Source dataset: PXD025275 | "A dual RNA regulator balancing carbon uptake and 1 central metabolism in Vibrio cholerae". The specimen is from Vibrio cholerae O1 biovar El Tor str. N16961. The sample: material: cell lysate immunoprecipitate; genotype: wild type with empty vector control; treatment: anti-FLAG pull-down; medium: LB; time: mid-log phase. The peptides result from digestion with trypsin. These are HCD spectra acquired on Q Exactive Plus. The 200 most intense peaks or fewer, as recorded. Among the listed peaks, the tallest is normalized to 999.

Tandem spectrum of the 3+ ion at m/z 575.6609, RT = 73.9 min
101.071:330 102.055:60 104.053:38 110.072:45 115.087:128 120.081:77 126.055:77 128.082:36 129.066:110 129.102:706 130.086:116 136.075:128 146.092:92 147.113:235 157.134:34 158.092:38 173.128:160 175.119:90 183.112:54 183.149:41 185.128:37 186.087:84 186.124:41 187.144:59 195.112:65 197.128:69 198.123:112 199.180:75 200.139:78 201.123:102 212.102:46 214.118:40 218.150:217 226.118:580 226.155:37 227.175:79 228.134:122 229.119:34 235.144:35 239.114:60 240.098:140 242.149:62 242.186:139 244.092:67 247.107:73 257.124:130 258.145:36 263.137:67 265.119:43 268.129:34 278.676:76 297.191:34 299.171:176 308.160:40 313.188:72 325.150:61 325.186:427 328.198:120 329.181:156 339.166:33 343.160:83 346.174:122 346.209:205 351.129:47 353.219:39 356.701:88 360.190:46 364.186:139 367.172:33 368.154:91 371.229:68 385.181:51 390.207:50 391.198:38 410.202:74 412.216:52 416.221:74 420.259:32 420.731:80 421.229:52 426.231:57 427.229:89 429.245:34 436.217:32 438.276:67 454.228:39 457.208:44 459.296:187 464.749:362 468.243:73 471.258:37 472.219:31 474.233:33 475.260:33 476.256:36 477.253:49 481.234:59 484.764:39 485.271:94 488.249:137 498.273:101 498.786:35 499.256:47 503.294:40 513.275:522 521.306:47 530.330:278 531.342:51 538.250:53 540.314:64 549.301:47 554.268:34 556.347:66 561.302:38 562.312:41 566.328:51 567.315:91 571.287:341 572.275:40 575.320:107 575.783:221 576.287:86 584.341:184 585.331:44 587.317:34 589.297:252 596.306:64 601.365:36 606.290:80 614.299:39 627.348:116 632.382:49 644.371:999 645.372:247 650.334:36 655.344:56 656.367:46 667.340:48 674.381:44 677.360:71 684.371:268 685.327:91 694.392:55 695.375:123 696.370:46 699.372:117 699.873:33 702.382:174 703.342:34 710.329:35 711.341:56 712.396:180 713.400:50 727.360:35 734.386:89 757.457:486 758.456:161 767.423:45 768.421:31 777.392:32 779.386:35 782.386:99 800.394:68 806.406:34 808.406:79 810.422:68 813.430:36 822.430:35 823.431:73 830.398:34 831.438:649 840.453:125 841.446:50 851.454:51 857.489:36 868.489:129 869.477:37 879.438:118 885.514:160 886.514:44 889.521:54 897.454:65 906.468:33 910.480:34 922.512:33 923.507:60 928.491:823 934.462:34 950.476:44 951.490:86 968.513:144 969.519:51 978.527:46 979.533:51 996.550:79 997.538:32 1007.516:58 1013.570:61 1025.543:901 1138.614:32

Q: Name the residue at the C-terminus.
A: K = lysine.

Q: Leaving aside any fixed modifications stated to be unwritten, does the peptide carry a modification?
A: None.

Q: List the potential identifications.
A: LKENVQQQINALQAK
Est. probability: 99%
Could also be: nothing close

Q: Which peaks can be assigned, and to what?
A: Q immonium (101.071), E immonium (102.055), y1-H2O (129.102), y1-NH3 (130.086), y1 (147.113), y2-H2O (200.139), y2-NH3 (201.123), y2 (218.150), b2 (242.186), int(INA) (299.171), int(ALQ) (313.188), int(ENV-H2O) (325.150), y3-H2O (328.198), y3-NH3 (329.181), int(ENV) (343.160), y3 (346.209), b3-H2O (353.219), b6 2+ (356.701), b3 (371.229), int(QQQ) (385.181), b7-NH3 2+ (412.216), b7 2+ (420.731), b7 2+ isotope (421.229), int(QINA) (427.229), y4 (459.296), b4-NH3 (468.243), int(KENV) (471.258), b8 2+ (484.764), b4 (485.271), y5 (530.330), a5 (556.347), b5-H2O (566.328), b5-NH3 (567.315), b5 (584.341), y6-NH3 (627.348), y6 (644.371), y6 isotope (645.372), b6-H2O (694.392), b6-NH3 (695.375), b6 (712.396), b6 isotope (713.400), y7 (757.457), y7 isotope (758.456), b7-NH3 (823.431), b7 (840.453), y8-NH3 (868.489), y8 (885.514), y8 isotope (886.514), b8-NH3 (951.490), b8 (968.513), b8 isotope (969.519), y9-NH3 (996.550), y9 (1013.570)

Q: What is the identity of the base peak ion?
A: The peak at m/z 644.371 belongs to y6, i.e. the last 6 residues (NALQAK), charge 1+.